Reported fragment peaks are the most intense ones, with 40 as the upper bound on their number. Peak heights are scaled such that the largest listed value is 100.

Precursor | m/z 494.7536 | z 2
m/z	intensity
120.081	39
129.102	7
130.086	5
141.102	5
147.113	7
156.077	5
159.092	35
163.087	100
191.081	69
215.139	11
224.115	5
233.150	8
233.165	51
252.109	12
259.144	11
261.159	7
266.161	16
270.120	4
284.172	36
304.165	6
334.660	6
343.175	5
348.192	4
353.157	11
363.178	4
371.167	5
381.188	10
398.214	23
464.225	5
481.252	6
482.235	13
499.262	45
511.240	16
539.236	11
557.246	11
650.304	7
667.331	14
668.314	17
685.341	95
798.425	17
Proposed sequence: [Carbamyl]-FIWTNHK, 99%
Monoisotopic mass: 987.4927 Da
Share of listed intensity explained: 80%
Bond coverage: 6 of 6
Measured neutral mass: 987.493 Da
Annotation:
120.081	39	immonium F
129.102	7	y(1)-H2O
130.086	5	y(1)-NH3
141.102	5	?
147.113	7	y(1)
156.077	5	?
159.092	35	immonium W
163.087	100	a(1)
191.081	69	b(1)
215.139	11	?
224.115	5	internal NH-CO
233.150	8	?
233.165	51	?
252.109	12	internal NH
259.144	11	?
261.159	7	?
266.161	16	y(2)-H2O
270.120	4	?
284.172	36	y(2)
304.165	6	b(2)
334.660	6	y(5)-NH3^2+
343.175	5	y(5)^2+
348.192	4	?
353.157	11	internal TNH
363.178	4	?
371.167	5	?
381.188	10	y(3)-NH3
398.214	23	y(3)
464.225	5	?
481.252	6	y(4)-H2O
482.235	13	y(4)-NH3
499.262	45	y(4)
511.240	16	?
539.236	11	internal WTNH
557.246	11	?
650.304	7	?
667.331	14	y(5)-H2O
668.314	17	y(5)-NH3
685.341	95	y(5)
798.425	17	y(6)

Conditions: The biological source of the sample is Homo sapiens. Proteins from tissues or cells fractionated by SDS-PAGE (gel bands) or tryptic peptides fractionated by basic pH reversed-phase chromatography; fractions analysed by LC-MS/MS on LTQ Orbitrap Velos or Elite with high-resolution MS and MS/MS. Recorded for this sample: clinical group: histologically normal; time: adult; material: monocytes; extract: basic reversed-phase peptide fractionation; method: basic reversed-phase fractionation, LTQ Orbitrap Elite; fraction: 16. The peptides come from proteins digested with trypsin. Fragmentation mode: HCD.